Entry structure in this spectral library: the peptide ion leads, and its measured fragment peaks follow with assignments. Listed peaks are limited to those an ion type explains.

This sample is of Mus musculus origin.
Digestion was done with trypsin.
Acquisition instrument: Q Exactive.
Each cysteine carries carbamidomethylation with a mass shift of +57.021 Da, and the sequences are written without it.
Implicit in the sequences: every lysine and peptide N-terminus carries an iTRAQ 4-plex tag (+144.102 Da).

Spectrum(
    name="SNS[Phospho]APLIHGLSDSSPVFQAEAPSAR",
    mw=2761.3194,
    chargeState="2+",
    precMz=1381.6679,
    mz_array=[110.072,145.109,158.092,175.119,183.149,195.088,211.144,232.142,238.119,256.129,308.172,328.175,346.184,395.205,413.214,415.206,430.241,461.288,484.251,486.244,501.278,518.309,583.293,696.379,701.357,809.464,812.391,829.412,946.526,976.480,1003.543,1116.626,1172.605,1259.631,1328.661,1346.669,1548.717,1549.722,1661.811,1700.813,1718.834,1838.880,1855.897,1968.969],
    intensity_array=[13.9,3.1,3.1,16.8,3.4,6.5,9.8,7.4,11.9,3.4,3.0,2.7,16.6,3.4,13.7,42.7,31.0,2.9,3.7,100.0,46.9,2.5,12.3,40.9,13.3,22.6,2.4,6.7,10.3,9.5,3.5,2.6,13.6,3.2,3.6,24.9,7.9,8.9,5.1,3.1,17.4,2.8,14.3,2.3],
    ann=["imm. H","intact tag","y1-NH3","y1","internal PL-CO","internal HG","internal PL","b1","internal APS-H2O","internal APS","internal IHG","b2-H2O","b2","internal HGLS","y4-NH3","b3-H3PO4","y4","internal PLIH","y5-NH3","b4-H3PO4","y5","internal PLIHG","b5-H3PO4","b6-H3PO4","y7","b7-H3PO4","y8-NH3","y8","b8-H3PO4","y9","b9-H3PO4","b10-H3PO4","y11","y12","y13-H2O","y13","y15","y15 M+1","y16","y17-H2O","y17","y18-NH3","y18","y19"]
)
Estimated confidence: very strong

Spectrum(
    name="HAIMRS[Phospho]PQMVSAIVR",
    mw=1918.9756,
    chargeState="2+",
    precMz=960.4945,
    mz_array=[112.087,145.109,157.109,158.093,175.119,226.119,257.161,272.161,274.187,282.168,353.205,357.159,387.272,438.295,458.309,466.291,545.341,597.330,639.340,644.409,682.856,718.375,736.402,753.432,775.448,822.453,911.507,982.553,1000.562,1069.581],
    intensity_array=[18.6,15.6,7.8,11.3,100.0,10.0,14.8,5.7,13.6,17.1,42.5,6.1,5.8,10.9,6.2,47.9,11.5,19.3,6.5,9.0,15.7,20.2,7.3,14.8,6.8,38.4,91.2,8.5,61.1,21.0],
    ann=["imm. R-NH3","intact tag","y1-H2O","y1-NH3","y1","internal PQ","y2-NH3","internal SAI","y2","b1","b2","internal PQM","y3","a3","y4","b3","y5","b4","b10-H3PO4²⁺","y6","b11-H3PO4²⁺","b12-H3PO4²⁺","b5-NH3","b5","y7","b6-H3PO4","prec-H3PO4²⁺","y9-H2O","y9","y10-H3PO4"]
)
Estimated confidence: very strong